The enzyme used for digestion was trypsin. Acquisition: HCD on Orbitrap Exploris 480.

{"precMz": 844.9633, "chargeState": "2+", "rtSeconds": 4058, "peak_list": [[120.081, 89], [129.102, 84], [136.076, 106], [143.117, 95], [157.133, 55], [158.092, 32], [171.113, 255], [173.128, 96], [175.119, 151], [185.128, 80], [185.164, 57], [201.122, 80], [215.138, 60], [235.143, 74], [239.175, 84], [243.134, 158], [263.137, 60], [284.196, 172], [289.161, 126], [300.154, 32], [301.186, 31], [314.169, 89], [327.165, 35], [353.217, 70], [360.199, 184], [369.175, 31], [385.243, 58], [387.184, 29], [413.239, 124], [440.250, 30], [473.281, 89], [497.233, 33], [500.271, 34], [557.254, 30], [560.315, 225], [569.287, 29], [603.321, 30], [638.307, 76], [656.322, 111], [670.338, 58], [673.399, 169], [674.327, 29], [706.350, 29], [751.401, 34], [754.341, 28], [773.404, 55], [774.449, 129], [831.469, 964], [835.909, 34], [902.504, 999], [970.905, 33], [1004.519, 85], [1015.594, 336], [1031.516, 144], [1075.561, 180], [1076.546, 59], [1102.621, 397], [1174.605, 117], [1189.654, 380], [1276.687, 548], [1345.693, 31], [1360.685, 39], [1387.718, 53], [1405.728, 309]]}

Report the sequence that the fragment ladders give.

The precursor ion at m/z 844.9633 carries charge 2+, so its neutral mass is 1687.912 Da.

Reading the y ions from the C-terminus, with water plus a proton (19.018) as the start:
y1 175.119: +156.101 = R
y 289.161: +114.042 = tentatively N, or G + G
y 360.199: +71.038 = A
y 473.281: +113.082 = L/I
y 560.315: +87.034 = S
y 673.399: +113.084 = L/I
y 774.449: +101.050 = T
y 831.469: +57.020 = G
y 902.504: +71.035 = A
y 1015.594: +113.090 = L/I
y 1102.621: +87.027 = S
y 1189.654: +87.033 = S
y 1276.687: +87.033 = S
y 1405.728: +129.041 = E
Step from the final y ion to the whole peptide (MH+): 283.19 = unidentified residues

For the b series, read from the N-terminus and start from a proton (1.007):
b2 171.113: +170.106 = a gap consistent with A + V, or G + L/I
b3 284.196: +113.083 = L/I
b4 413.239: +129.043 = E
b5 500.271: +87.032 = S

The steps fix <gap 170.106>LESSSLAGTLSLA<gap 114.042>R, where a mass stands for residues that they leave open. L is written for L/I.

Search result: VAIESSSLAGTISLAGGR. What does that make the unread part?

The gap of 170.106 is VA, calculated 170.106.
The gap of 114.042 is GG, calculated 114.043.
Its calculated mass is 1687.910 Da, and the precursor gives 1687.912.

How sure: high
Explained peaks: 902.504 -> y10 | 831.469 -> y9 | 1276.687 -> y14 | 1102.621 -> y12 | 1189.654 -> y13 | 1015.594 -> y11 | 1405.728 -> y15 | 171.113 -> b2 | 560.315 -> y6 | 360.199 -> y4 | 284.196 -> b3 | 673.399 -> y7 | 243.134 -> internal IE | 175.119 -> y1 | 774.449 -> y8 | 289.161 -> y3 | 413.239 -> b4 | 656.322 -> b7-H2O | 173.128 -> internal SL-CO | 143.117 -> a2 | 473.281 -> y5 | 314.169 -> internal AIE | 201.122 -> internal SL | 185.128 -> internal AI | 215.138 -> internal TI | 385.243 -> a4 | 157.133 -> internal AI-CO | 1387.718 -> y15-H2O | 500.271 -> b5 | 751.401 -> y16-NH3(2+) | 158.092 -> y1-NH3 | 569.287 -> b6-H2O